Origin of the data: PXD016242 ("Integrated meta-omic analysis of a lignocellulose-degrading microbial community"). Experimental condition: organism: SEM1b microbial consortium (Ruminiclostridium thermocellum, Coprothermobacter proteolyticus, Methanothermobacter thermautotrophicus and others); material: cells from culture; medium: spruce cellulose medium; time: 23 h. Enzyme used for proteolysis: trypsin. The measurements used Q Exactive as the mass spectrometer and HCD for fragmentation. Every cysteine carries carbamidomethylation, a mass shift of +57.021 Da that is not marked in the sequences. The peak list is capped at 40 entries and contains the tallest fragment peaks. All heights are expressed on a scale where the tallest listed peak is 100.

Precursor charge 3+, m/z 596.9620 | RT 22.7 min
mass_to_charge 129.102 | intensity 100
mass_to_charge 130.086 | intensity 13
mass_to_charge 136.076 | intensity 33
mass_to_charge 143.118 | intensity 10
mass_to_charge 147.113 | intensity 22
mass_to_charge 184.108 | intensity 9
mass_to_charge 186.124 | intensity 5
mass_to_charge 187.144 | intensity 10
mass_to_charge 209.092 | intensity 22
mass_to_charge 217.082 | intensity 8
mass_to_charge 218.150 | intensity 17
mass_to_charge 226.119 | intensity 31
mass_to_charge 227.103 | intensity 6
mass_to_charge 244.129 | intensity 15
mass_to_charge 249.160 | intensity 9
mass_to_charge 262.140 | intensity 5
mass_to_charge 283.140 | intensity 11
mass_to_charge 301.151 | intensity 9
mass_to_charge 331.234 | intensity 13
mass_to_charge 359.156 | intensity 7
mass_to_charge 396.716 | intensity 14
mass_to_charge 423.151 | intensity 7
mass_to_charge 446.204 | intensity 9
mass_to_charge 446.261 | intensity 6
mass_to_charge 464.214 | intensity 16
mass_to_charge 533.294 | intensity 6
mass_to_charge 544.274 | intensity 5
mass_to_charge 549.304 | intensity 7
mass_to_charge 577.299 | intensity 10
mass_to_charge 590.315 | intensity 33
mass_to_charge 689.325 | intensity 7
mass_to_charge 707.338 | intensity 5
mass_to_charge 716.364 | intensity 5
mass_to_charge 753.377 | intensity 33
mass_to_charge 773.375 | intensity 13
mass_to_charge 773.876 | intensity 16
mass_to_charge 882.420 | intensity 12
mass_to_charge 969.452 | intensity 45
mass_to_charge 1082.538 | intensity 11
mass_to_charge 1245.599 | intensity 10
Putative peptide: DKN(+0.98)GKYISEYGSDLAK
Confidence in the match: very strong
Mods: deamidation on N3
Precursor mass error: +3.6 ppm
Taxon: Acetivibrio thermocellus
Precursor neutral mass: 1787.864 Da
Peaks accounted for: 129.102 (y1-H2O+), 969.452 (y9+), 753.377 (y7+), 136.076 (imm(Y)), 590.315 (y6+), 226.119 (b2-H2O+), 147.113 (y1+), 218.150 (y2+), 773.876 (y14++ iso1), 464.214 (int. N(+0.98)GKY), 244.129 (b2+), 331.234 (y3+), 773.375 (y14++), 130.086 (y1-NH3+), 882.420 (y8+), 1082.538 (y10+), 1245.599 (y11+), 301.151 (int. KN(+0.98)G), 217.082 (int. SE), 689.325 (b6-H2O+), 423.151 (int. YGSD), 359.156 (b3+), 533.294 (y5+), 227.103 (b2-NH3+), 446.261 (y4+), 186.124 (int. GK), 544.274 (b5+), 707.338 (b6+)